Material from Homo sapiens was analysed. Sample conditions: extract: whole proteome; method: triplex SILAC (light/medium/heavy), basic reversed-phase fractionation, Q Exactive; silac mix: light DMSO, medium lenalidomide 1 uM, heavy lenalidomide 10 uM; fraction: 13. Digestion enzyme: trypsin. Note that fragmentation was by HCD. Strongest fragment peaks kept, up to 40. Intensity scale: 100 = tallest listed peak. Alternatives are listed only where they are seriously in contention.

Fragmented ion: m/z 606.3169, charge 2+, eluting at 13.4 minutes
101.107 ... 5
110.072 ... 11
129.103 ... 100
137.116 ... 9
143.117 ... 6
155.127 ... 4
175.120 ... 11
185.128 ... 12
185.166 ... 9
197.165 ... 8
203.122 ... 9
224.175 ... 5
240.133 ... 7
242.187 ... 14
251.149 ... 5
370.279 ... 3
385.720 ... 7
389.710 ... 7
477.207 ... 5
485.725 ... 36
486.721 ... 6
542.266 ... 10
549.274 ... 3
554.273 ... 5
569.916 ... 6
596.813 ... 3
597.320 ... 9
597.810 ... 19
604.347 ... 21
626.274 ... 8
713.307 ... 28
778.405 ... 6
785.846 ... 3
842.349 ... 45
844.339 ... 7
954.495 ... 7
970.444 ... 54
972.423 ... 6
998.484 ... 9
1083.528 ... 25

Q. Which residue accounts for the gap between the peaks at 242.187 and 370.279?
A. It works out to 128.092, which fits lysine (K) (residue mass 128.095).

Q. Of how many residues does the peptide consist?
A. Its length is 9 residues.

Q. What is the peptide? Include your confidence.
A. KLKESYC(cam)QR
Assignment confidence: 0.99
Lower-ranked matches: none found

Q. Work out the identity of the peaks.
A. 175.120 (y1), 626.274 (y4), 713.307 (y5), 842.349 (y6), 970.444 (y7), 485.725 (y7^2+), 1083.528 (y8), 542.266 (y8^2+), 242.187 (b2), 370.279 (b3), 477.207 (y7-17^2+), 224.175 (b2-18), 101.107 (a1)

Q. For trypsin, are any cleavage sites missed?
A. It contains 2, located after K1 and K3.

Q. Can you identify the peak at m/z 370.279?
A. That peak, m/z 370.279, is b3: the first 3 residues (KLK), charge 1+.

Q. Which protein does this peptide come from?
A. Small ubiquitin-related modifier 1 (SUMO1, P63165), residues 46 to 54.

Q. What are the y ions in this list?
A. y1, y4, y5, y6, y7 and y8.